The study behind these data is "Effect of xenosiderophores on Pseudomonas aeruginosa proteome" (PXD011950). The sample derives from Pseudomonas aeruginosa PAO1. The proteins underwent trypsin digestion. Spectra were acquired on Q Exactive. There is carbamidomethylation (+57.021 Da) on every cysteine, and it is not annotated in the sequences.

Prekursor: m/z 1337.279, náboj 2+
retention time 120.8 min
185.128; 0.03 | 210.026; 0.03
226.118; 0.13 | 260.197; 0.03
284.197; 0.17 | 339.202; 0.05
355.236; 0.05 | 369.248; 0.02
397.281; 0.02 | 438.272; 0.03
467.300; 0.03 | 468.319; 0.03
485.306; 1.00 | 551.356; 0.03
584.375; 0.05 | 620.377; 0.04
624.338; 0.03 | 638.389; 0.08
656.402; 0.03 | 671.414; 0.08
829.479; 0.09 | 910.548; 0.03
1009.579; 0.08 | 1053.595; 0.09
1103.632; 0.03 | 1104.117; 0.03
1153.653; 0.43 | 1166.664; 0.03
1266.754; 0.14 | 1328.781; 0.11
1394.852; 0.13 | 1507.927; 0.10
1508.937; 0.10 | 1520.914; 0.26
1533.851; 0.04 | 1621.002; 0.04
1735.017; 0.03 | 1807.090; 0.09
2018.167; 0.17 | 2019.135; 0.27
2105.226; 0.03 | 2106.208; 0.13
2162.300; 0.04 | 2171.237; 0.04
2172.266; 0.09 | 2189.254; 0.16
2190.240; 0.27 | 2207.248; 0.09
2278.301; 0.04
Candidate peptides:
1. LAVLATSPDANIIKLPNISASVPQLK [very strong, 99%]
Mods: none | Calculated monoisotopic mass: 2672.5477 Da | Matched intensity: 82% | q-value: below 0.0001 | Species: Pseudomonas aeruginosa | Precursor neutral mass: 2672.543 Da | Residues whose order the peaks leave open: L1-A2, P8-A10, P16-I18, S19-A20, P23-Q24, L25-K26
Fragment assignments: y2 260.20, y4 485.31, y5 584.38, y6 671.41, y8 829.48, y11 1153.65, y12 1266.75, y13 1394.85, y14 1507.93, y15 1621.00, y16 1735.02, y19 2018.17, y19^2 1009.58, y20 2105.23, y21^2 1103.63, b2 185.13, b3 284.20, b4 397.28, b5 468.32, b7 656.40, b12 1166.66, b15 1520.91, b22 2189.25, y4-H2O 467.30, b6-H2O 551.36, b7-H2O 638.39, b22-H2O 2171.24, b22-NH3 2172.27, precursor-NH3^2 1328.78, int PQ 226.12, int PQL 339.20, int AVLA 355.24, int LPNI 438.27, int PDANII 624.34, y14 13C 1508.94, b22 13C 2190.24